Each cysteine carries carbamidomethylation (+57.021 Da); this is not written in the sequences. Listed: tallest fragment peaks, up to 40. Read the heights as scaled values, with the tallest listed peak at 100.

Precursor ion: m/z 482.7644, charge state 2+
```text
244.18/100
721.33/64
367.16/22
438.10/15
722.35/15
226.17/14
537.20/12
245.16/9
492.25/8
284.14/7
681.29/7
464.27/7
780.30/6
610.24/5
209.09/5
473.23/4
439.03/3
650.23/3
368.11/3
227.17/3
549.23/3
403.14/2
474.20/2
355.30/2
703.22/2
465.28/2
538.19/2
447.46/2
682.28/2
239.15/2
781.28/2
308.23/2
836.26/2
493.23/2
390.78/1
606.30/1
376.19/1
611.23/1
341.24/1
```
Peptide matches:
- ALVAHGGDPK	99%
Mods: none | Mass error: +0.5 ppm | Matched intensity: 73% | Backbone bonds with an ion: 7 of 9 | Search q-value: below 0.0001 | Organism: Bacillus subtilis | Neutral mass: 963.514 Da | Order not shown by the fragments: A1-L2, P9-K10
Fragment annotation: 244.18 is y2, 721.33 is b8, 722.35 is b8 isotope, 226.17 is y2-H2O, 492.25 is b5, 284.14 is b3, 681.29 is y7, 464.27 is a5, 780.30 is y8, 610.24 is y6, 473.23 is y5, 549.23 is b6, 355.30 is b4, 703.22 is b8-H2O, 682.28 is y7 isotope, 781.28 is y8 isotope, 493.23 is b5 isotope, 606.30 is b7, 611.23 is y6 isotope

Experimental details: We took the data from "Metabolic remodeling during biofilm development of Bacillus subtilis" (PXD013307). The sample was prepared from Bacillus subtilis subsp. subtilis NCIB 3610 = ATCC 6051 = DSM 10. Peptides were produced with trypsin as the protease. The fragmentation method was HCD. Fragment m/z values are accurate only to about 0.5.